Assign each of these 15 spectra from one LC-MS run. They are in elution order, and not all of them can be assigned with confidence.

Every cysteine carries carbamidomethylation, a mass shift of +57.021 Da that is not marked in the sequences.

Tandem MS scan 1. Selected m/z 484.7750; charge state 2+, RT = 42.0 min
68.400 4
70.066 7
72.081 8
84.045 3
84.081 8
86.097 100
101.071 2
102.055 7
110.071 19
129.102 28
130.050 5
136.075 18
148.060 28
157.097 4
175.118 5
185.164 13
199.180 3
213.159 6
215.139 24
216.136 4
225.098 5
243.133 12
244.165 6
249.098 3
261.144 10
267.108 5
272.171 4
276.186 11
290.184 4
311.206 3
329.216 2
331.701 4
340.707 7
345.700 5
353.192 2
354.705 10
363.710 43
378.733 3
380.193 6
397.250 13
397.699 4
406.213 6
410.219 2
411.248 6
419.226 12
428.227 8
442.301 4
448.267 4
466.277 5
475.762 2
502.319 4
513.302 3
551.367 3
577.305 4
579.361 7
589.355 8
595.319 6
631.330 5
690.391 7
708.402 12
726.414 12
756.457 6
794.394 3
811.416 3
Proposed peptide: IEHSKLLE - secure, 99%
Modified residues: none | Backbone bonds with an ion: 7 of 7 | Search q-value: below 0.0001
Ions assigned: immonium E-H2O 84.045 | immonium K-NH3 84.081 | immonium L/I 86.097 | immonium E 102.055 | immonium H 110.071 | y1-H2O 130.050 | y1 148.060 | a2 215.139 | internal SK 216.136 | internal HS 225.098 | b2 243.133 | internal EH-H2O 249.098 | y2 261.144 | internal EH 267.108 | internal SKL-H2O 311.206 | internal SKL 329.216 | b6-H2O 2+ 345.700 | internal HSK 353.192 | b6 2+ 354.705 | y6 2+ 363.710 | b3 380.193 | b7 2+ 411.248 | y7-H2O 2+ 419.226 | y7 2+ 428.227 | internal SKLL 442.301 | internal HSKL 466.277 | y4 502.319 | b5-H2O 577.305 | y5 589.355 | b5 595.319 | b6-H2O 690.391 | b6 708.402 | y6 726.414

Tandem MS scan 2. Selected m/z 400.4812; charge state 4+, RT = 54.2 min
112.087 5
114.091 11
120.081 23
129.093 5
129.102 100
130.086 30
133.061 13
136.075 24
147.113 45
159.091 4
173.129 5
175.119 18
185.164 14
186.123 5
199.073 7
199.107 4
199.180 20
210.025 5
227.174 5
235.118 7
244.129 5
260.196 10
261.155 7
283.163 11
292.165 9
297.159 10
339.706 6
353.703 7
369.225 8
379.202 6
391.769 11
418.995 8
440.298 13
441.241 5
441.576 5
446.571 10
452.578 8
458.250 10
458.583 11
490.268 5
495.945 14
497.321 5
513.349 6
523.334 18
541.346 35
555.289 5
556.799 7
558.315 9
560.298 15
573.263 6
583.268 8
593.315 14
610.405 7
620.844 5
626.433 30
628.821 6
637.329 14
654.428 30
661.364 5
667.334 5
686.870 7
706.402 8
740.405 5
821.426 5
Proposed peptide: LIVAREHIDKYKN - secure, 99%
Modified residues: none | Backbone bonds with an ion: 6 of 12 | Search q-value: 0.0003 | Protein: Medium-chain specific acyl-CoA dehydrogenase, mitochondrial (ACADM, P11310)
Ions assigned: immonium R-NH3 112.087 | y1 133.061 | immonium Y 136.075 | a2 199.180 | b2 227.174 | y2-NH3 244.129 | y2 261.155 | y11 3+ 458.250 | y11 3+ isotope 458.583 | y12 3+ 495.945 | y10-NH3 2+ 628.821 | y10 2+ 637.329 | b11-NH3 2+ 661.364 | y5 667.334 | y11 2+ 686.870

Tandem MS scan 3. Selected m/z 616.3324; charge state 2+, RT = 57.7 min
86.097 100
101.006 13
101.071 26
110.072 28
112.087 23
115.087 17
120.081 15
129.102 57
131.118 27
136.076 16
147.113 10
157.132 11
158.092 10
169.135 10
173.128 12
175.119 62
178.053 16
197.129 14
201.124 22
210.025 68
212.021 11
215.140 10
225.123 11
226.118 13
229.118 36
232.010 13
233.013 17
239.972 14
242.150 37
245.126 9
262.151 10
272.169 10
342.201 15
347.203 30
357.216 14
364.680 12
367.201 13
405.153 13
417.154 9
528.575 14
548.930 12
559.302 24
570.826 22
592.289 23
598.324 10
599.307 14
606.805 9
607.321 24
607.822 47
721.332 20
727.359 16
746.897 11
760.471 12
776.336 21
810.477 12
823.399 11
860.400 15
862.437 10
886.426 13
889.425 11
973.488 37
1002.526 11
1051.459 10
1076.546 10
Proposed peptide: LQLREGICSR - secure, 99%
Modified residues: only the fixed ones | Backbone bonds with an ion: 6 of 9 | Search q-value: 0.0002 | Protein: Large ribosomal subunit protein bL28m (MRPL28, Q13084)
Ions assigned: immonium L/I 86.097 | immonium Q 101.071 | immonium R-NH3 112.087 | y1-NH3 158.092 | y1 175.119 | b2-NH3 225.123 | b2 242.150 | y2-NH3 245.126 | y2 262.151 | y3-NH3 405.153 | y5 592.289 | parent-H2O 2+ 607.321 | parent-NH3 2+ 607.822 | y6 721.332 | b7 810.477 | y7-NH3 860.400 | y8-NH3 973.488

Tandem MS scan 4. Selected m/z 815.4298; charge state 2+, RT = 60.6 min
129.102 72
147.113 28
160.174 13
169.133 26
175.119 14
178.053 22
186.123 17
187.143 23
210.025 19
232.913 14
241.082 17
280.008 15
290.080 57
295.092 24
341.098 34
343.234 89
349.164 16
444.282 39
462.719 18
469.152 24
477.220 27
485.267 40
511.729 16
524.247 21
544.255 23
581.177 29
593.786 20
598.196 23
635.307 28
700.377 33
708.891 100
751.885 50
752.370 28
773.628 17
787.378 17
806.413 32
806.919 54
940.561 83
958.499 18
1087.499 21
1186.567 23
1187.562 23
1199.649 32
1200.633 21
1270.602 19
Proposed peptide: MGGGKGAIDHYVTPVK - probable, 90%
Modified residues: none | Backbone bonds with an ion: 8 of 15 | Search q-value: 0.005
Ions assigned: y1-H2O 129.102 | y1 147.113 | y3 343.234 | y4 444.282 | b10 2+ 462.719 | b11 2+ 544.255 | b12 2+ 593.786 | b13-H2O 2+ 635.307 | b9 787.378 | parent-H2O 2+ 806.413 | parent-H2O 2+ isotope 806.919 | y8 958.499 | b11 1087.499 | b12 1186.567 | b12 isotope 1187.562 | y11 1199.649

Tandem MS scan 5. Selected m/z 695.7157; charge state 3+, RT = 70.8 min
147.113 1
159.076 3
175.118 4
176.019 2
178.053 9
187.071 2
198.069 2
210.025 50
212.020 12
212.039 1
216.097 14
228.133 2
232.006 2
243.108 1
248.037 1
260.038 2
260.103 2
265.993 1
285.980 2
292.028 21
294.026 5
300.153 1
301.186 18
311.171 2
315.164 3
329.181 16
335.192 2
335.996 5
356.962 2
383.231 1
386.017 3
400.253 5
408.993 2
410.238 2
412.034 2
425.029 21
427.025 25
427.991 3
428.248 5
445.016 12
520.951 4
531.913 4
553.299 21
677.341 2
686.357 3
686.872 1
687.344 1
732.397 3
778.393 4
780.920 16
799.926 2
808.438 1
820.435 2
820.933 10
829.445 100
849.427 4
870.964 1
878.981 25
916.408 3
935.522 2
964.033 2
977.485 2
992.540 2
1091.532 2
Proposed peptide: TGGIVPPAAQQLHRENIQR - probable, 90%
Modified residues: none | Backbone bonds with an ion: 8 of 18 | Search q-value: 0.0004 | Protein: tRNA N6-adenosine threonylcarbamoyltransferase, mitochondrial (OSGEPL1, Q9H4B0)
Ions assigned: b2 159.076 | y1 175.118 | b3 216.097 | internal NI 228.133 | a4 301.186 | b4-H2O 311.171 | b4 329.181 | a5 400.253 | b5-H2O 410.238 | b5 428.248 | y12 2+ 732.397 | y13 2+ 780.920 | y14-H2O 2+ 820.435 | y14-NH3 2+ 820.933 | y14 2+ 829.445 | y15 2+ 878.981 | y16 2+ 935.522 | y17 2+ 964.033 | y18 2+ 992.540

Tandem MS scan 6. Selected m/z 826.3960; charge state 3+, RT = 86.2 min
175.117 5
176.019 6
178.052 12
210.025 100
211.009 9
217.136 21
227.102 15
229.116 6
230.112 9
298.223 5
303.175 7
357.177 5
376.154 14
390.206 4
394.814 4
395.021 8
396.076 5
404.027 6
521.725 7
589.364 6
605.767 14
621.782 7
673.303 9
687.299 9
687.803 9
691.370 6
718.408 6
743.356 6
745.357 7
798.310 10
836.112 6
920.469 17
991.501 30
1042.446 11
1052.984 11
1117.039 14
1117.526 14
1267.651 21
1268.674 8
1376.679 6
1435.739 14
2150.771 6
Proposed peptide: MLKCNEEHPAYLASDEITTVR - secure, 99%
Modified residues: only the fixed ones | Backbone bonds with an ion: 10 of 20 | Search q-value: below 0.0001 | Protein: Dynamin-like GTPase OPA1, mitochondrial (OPA1, O60313)
Ions assigned: y1 175.117 | a2 217.136 | b8 2+ 521.725 | y5 589.364 | b10 2+ 605.767 | b11 2+ 687.299 | b11 2+ isotope 687.803 | y6 718.408 | y8 920.469 | y9 991.501 | b8 1042.446 | y18 2+ 1052.984 | y19 2+ 1117.039 | y11 1267.651 | y13 1435.739

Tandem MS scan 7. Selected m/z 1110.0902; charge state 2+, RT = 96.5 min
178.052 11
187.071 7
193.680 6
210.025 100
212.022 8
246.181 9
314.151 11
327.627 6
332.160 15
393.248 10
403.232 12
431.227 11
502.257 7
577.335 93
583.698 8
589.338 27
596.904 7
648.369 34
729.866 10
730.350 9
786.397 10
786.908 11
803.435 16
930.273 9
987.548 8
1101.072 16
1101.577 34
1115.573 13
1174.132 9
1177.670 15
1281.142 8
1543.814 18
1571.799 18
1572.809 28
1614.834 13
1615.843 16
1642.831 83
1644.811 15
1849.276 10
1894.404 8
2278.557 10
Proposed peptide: LQSTSERLAETQNIAPSFVK - probable, 90%
Modified residues: none | Backbone bonds with an ion: 6 of 19 | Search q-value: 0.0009 | Protein: ATP-dependent zinc metalloprotease YME1L1 (YME1L1, Q96TA2)
Ions assigned: y2 246.181 | internal PSF-H2O 314.151 | internal PSF 332.160 | y3 393.248 | internal PSFV 431.227 | y5 577.335 | y6 648.369 | b13 2+ 729.866 | b14 2+ 786.397 | parent-H2O 2+ 1101.072 | parent-NH3 2+ 1101.577 | b10 1115.573 | a14 1543.814 | b14 1571.799 | b14 isotope 1572.809 | a15 1614.834 | a15 isotope 1615.843 | b15 1642.831

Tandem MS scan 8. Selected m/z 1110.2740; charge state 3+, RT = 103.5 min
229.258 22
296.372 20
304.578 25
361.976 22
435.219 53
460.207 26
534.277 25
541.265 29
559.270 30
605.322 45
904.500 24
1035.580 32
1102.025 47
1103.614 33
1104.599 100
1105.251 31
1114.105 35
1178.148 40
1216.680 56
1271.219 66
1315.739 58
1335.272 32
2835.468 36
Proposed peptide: SAAETVTKGGIMLPEKSQGKVLQATVVAVGSGSK - probable, 90%
Modified residues: none | Backbone bonds with an ion: 11 of 33 | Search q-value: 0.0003 | Protein: 10 kDa heat shock protein, mitochondrial (HSPE1, P61604)
Ions assigned: y5 435.219 | b5 460.207 | b6-H2O 541.265 | b6 559.270 | y7 605.322 | y10 904.500 | y21 2+ 1035.580 | y12 1103.614 | parent-NH3 3+ 1104.599 | y13 1216.680 | y26 2+ 1271.219 | y14 1315.739 | y27 2+ 1335.272

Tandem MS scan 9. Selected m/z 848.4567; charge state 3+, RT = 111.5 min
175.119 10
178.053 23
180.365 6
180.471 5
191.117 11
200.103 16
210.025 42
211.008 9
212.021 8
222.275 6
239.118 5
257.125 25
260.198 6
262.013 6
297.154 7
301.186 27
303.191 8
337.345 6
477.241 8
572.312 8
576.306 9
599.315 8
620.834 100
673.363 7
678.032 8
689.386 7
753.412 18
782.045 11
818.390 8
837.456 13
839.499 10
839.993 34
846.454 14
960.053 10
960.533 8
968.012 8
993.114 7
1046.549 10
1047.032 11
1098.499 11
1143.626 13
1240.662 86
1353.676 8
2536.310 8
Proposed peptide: AQGLYETINVTIPPGTQTDQKIR - probable, 90%
Modified residues: none | Backbone bonds with an ion: 6 of 22 | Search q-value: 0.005 | Protein: DnaJ homolog subfamily A member 3, mitochondrial (DNAJA3, Q96EY1)
Ions assigned: y1 175.119 | b2 200.103 | b3-H2O 239.118 | b3 257.125 | y10 2+ 572.312 | y11 2+ 620.834 | y9 1046.549 | y10 1143.626 | y11 1240.662

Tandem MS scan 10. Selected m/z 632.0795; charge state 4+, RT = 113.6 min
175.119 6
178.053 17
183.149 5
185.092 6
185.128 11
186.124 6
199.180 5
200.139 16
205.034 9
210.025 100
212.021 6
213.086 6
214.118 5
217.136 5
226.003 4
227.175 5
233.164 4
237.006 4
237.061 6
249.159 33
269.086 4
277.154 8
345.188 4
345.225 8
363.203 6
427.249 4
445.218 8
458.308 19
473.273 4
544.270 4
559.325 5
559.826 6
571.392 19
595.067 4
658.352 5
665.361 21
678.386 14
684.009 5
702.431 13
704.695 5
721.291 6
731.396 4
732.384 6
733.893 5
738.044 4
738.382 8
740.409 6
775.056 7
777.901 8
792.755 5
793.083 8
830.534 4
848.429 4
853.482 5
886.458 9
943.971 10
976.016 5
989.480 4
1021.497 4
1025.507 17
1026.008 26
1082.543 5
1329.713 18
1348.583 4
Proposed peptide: AKYIYDSAFHPDTGEKMILIGR - secure, 99%
Modified residues: none | Backbone bonds with an ion: 14 of 21 | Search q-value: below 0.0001 | Protein: Sideroflexin-1 (SFXN1, Q9H9B4)
Ions assigned: y1 175.119 | b2 200.139 | b3-H2O 345.188 | y3 345.225 | b3 363.203 | y4 458.308 | y10 2+ 559.325 | y10 2+ isotope 559.826 | y5 571.392 | y12 2+ 665.361 | y18 3+ 684.009 | y6 702.431 | y13 2+ 733.893 | y7 830.534 | y16 2+ 886.458 | y17 2+ 943.971 | y18 2+ 1025.507 | y18 2+ isotope 1026.008 | y12 1329.713

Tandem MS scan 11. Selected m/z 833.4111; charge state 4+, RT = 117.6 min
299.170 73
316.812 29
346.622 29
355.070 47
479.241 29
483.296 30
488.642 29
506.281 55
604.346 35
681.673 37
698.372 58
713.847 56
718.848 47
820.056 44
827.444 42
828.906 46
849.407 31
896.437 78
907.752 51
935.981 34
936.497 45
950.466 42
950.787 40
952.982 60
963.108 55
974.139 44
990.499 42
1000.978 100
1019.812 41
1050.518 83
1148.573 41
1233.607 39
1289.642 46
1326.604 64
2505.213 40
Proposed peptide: AINLAKSEMEMAHLYSLCDAAHAQTEVAKK - uncertain, 60% or anything else - uncertain, 40%
Ions assigned: b3 299.170 | b5 483.296 | y9 2+ 506.281 | b13 2+ 713.847 | parent-H2O 4+ 828.906 | y16 2+ 896.437 | y17 2+ 952.982 | b12 1289.642

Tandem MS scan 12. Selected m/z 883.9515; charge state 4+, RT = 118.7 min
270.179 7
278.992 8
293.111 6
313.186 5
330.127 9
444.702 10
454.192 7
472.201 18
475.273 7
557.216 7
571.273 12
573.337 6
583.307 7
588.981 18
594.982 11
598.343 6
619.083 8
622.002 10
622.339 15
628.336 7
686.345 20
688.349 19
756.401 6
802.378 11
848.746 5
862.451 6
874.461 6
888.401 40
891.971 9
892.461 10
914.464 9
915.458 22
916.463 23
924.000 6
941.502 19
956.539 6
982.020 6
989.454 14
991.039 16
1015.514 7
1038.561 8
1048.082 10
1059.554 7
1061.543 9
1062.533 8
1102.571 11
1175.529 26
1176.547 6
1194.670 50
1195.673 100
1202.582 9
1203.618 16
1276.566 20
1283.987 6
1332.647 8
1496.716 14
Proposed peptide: QIGKQEGGPFKAPTIETVVLYTGETPSEQDQGK - uncertain, 60% or anything else - uncertain, 40%
Ions assigned: y8 2+ 444.702 | internal PSEQD 557.216 | b17 3+ 594.982 | y8 888.401 | b17 2+ 891.971 | b18 2+ 941.502 | b19-H2O 2+ 982.020 | y9 989.454 | b19 2+ 991.039 | b20-H2O 2+ 1038.561 | y11 1175.529 | y12 1276.566

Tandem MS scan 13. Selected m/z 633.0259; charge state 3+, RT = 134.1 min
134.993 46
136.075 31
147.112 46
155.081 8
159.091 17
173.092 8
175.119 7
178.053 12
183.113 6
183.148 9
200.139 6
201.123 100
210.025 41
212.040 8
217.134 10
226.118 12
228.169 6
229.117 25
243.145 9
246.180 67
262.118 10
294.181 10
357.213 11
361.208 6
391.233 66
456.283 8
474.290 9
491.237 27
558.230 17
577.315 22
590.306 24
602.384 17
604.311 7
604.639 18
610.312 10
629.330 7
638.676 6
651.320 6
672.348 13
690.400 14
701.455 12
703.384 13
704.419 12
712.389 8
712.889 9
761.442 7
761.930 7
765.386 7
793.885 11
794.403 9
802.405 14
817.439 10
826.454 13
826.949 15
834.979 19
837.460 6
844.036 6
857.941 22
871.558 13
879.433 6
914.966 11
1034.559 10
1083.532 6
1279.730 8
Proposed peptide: DIFNKGFGFGLVKLDVK - secure, 99%
Modified residues: none | Backbone bonds with an ion: 13 of 16 | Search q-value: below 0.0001
Ions assigned: y1 147.112 | a2 201.123 | y2-H2O 228.169 | b2 229.117 | internal NK 243.145 | y2 246.180 | internal FN 262.118 | internal KLD 357.213 | y3 361.208 | y4-H2O 456.283 | y4 474.290 | y5 602.384 | y6 701.455 | b13-H2O 2+ 703.384 | y13 2+ 704.419 | b13 2+ 712.389 | b13 2+ isotope 712.889 | y14 2+ 761.442 | b15-H2O 2+ 817.439 | b15 2+ 826.454 | b15 2+ isotope 826.949 | y15 2+ 834.979 | y8 871.558 | b8 879.433 | b10 1083.532 | y12 1279.730

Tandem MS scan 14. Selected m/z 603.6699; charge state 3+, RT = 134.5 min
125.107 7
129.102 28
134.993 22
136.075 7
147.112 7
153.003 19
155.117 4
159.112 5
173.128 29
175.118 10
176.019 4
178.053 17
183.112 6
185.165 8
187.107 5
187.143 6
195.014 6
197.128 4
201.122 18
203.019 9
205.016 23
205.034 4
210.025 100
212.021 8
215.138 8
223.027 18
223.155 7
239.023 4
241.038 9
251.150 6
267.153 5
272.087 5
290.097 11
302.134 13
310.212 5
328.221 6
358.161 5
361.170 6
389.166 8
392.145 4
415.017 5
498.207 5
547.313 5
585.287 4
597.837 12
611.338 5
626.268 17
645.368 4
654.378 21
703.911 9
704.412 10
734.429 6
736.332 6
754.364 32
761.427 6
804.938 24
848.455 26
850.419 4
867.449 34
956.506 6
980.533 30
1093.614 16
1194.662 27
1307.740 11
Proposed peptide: LSSDVLTLLIKQYCR - secure, 99%
Modified residues: only the fixed ones | Backbone bonds with an ion: 13 of 14 | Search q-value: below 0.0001 | Protein: Lon protease homolog, mitochondrial (LONP1, P36776)
Ions assigned: immonium Y 136.075 | a2 173.128 | y1 175.118 | b2-H2O 183.112 | internal LT-CO 187.143 | internal LT-H2O 197.128 | b2 201.122 | internal LT 215.138 | internal SSD-H2O 272.087 | internal SSD 290.097 | internal SDV 302.134 | internal LTL-H2O 310.212 | internal LTL 328.221 | internal SSDV 389.166 | y3 498.207 | y8 2+ 547.313 | y9 2+ 597.837 | y4 626.268 | y10-H2O 2+ 645.368 | y10 2+ 654.378 | y11 2+ 703.911 | y11 2+ isotope 704.412 | y5 754.364 | y12 2+ 761.427 | y13 2+ 804.938 | y14 2+ 848.455 | y6-NH3 850.419 | y6 867.449 | y7 980.533 | y8 1093.614 | y9 1194.662 | y10 1307.740

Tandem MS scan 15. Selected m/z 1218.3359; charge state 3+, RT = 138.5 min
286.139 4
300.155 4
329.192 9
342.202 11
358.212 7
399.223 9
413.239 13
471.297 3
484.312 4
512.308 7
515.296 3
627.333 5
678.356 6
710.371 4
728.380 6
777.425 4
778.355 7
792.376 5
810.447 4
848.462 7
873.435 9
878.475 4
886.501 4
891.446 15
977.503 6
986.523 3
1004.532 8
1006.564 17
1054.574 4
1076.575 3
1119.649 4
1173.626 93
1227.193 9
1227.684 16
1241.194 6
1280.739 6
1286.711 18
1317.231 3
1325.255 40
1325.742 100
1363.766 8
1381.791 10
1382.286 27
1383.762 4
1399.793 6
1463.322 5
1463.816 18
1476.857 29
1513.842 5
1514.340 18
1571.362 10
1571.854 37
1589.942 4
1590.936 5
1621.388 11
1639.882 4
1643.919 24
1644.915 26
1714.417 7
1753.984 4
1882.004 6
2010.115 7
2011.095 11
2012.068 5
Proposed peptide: LLDAVDTYIPVPARDLEKPFLLPVEAVYSVPGR - secure, 99%
Modified residues: none | Backbone bonds with an ion: 21 of 32 | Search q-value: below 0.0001 | Protein: Elongation factor Tu, mitochondrial (TUFM, P49411)
Ions assigned: internal DAV 286.139 | internal LDA 300.155 | y3 329.192 | b3 342.202 | internal PFL 358.212 | internal LDAV 399.223 | b4 413.239 | internal PFLL 471.297 | a5 484.312 | b5 512.308 | y5 515.296 | b6 627.333 | y6 678.356 | b7-H2O 710.371 | b7 728.380 | y7 777.425 | y8 848.462 | b8-H2O 873.435 | y16 2+ 886.501 | b8 891.446 | y9 977.503 | b9-H2O 986.523 | b9 1004.532 | y10 1076.575 | y11 1173.626 | y22 2+ 1227.193 | y22 2+ isotope 1227.684 | y12 1286.711 | y24 2+ 1325.255 | y25 2+ 1381.791 | y25 2+ isotope 1382.286 | y13 1399.793 | y26 2+ 1463.322 | y27 2+ 1513.842 | y28 2+ 1571.362 | b15 1639.882 | y15 1643.919 | y15 isotope 1644.915 | y16-H2O 1753.984 | b17 1882.004 | b18 2010.115

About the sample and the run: Species listed for the study: Homo sapiens and Mus musculus. Digestion: trypsin. What were the spectra measured on? Q Exactive.